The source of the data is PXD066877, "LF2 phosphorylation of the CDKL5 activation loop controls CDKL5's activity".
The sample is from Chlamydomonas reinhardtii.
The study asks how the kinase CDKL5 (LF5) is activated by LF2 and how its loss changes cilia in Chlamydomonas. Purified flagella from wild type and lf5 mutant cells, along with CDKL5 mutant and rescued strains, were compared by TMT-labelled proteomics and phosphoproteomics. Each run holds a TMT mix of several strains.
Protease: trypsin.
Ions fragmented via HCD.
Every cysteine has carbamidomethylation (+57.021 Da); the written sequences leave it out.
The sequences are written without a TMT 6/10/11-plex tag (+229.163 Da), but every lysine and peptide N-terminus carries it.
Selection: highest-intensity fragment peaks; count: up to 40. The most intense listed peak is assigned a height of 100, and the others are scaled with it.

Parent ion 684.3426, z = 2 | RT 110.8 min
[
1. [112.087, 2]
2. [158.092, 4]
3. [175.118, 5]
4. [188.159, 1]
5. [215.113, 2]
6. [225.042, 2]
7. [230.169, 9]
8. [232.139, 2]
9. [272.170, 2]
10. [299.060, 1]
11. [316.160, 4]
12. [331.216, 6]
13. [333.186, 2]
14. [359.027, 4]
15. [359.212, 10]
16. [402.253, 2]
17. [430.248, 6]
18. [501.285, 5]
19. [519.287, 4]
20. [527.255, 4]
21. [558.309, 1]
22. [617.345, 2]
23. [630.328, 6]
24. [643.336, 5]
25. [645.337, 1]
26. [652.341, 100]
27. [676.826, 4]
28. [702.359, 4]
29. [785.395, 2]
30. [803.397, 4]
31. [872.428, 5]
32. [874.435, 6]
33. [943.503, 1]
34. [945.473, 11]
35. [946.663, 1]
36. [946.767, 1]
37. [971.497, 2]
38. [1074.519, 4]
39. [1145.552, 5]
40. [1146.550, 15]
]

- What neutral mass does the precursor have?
  1366.671 Da, where the mass equals 2 times (m/z − 1.00728).

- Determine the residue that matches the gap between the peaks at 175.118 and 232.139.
  The interval measures 57.021 and matches glycine (G), residue mass 57.021.

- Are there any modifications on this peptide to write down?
  Yes. On the peptide: oxidation on M7.

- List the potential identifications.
  EAAGSGM[+15.9949]SVTGR
Reliability: almost certain

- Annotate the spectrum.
  112.087 -> imm R-NH3, 158.092 -> y1-NH3, 175.118 -> y1, 215.113 -> y2-NH3, 230.169 -> intact tag, 232.139 -> y2, 316.160 -> y3-NH3, 331.216 -> a1, 333.186 -> y3, 359.212 -> b1, 402.253 -> a2, 430.248 -> b2, 501.285 -> b3, 519.287 -> y5, 558.309 -> b4, 617.345 -> a5, 645.337 -> b5, 652.341 -> p-CH4SO++, 702.359 -> b6, 785.395 -> b7-CH4SO, 803.397 -> y9-CH4SO, 872.428 -> b8-CH4SO, 874.435 -> y10-CH4SO, 945.473 -> y11-CH4SO, 971.497 -> b9-CH4SO

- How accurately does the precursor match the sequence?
  Using the theoretical m/z of 684.3430, one obtains an error of -0.5 ppm.